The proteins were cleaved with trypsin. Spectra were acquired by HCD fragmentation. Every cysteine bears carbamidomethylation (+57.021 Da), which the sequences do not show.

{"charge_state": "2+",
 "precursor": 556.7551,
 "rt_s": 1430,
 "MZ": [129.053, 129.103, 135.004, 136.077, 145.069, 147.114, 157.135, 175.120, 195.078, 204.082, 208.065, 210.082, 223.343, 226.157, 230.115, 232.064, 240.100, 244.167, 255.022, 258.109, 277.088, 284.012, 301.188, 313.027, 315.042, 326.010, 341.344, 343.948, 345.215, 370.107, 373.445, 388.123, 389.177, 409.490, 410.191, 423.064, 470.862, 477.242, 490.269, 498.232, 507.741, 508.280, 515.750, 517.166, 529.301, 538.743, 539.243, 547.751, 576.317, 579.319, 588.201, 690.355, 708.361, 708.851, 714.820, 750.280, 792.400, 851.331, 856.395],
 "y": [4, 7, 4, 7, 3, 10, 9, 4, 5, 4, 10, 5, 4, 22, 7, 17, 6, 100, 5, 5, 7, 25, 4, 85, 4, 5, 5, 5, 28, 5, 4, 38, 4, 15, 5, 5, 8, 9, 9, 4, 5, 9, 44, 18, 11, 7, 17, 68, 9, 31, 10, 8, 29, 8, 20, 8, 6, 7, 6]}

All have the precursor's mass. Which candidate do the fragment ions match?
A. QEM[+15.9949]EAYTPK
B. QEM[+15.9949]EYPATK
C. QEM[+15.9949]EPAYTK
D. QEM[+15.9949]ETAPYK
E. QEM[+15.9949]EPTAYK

QEM[+15.9949]EAYTPK, labeled A. The number of matched b and y ions is 7 for A, 4 for B, 4 for C, 4 for D and 4 for E.

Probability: 99%
Fragment ions: y1 at 147.11; y2 at 244.17; y3 at 345.22; y4 at 508.28; y5 at 579.32; y6 at 708.36; b2 at 258.11; y1-H2O at 129.10; y2-H2O at 226.16; y4-H2O at 490.27; y6-H2O at 690.36; b2-H2O at 240.10; b3-NH3 at 388.12; b4-NH3 at 517.17; b5-NH3 at 588.20; b6-H2O at 750.28; b7-H2O at 851.33; a2 at 230.12; precursor-H2O^2+ at 547.75; int EM[+15.9949] at 277.09; imm. Y at 136.08